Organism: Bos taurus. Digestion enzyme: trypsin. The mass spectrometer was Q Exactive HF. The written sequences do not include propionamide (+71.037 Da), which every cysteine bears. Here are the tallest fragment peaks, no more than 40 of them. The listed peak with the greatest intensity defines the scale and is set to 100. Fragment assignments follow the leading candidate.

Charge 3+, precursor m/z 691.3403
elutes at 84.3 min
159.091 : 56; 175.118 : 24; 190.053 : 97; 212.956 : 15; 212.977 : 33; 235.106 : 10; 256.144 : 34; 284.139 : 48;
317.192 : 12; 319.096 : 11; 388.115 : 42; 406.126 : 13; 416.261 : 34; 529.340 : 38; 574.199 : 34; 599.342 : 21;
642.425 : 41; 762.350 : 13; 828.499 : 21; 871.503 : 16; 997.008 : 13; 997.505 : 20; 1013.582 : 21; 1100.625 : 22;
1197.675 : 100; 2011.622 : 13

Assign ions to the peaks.
  175.12 y1 +R
  317.19 y3 +AA
  416.26 y4 +V
  529.34 y5 +L
  642.43 y6 +L
  828.50 y7 +W
  1013.58 y10 +GGA
  1100.63 y11 +S
  1197.68 y12 +P
  599.34 y12++
  190.05 b1 +(+42.01)-M(+15.99)
  319.10 b2 +E
  406.13 b3 +S
  388.12 b3-H2O
  574.20 b4-H2O
  256.14 internal WP-CO
  284.14 internal WP
  159.09 immonium W

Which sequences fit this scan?
* (+42.01)-M(+15.99)ESWPWPSGGAWLLVAAR 99%

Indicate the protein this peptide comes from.
11-beta-hydroxysteroid dehydrogenase type 2 (HSD11B2, F1N3U0), residues 1 to 18.

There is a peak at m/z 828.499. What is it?
That's y7 at m/z 828.499, in other words the last 7 residues (WLLVAAR), charge 1+.

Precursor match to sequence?
Error +0.2 ppm vs. calculated m/z 691.3401.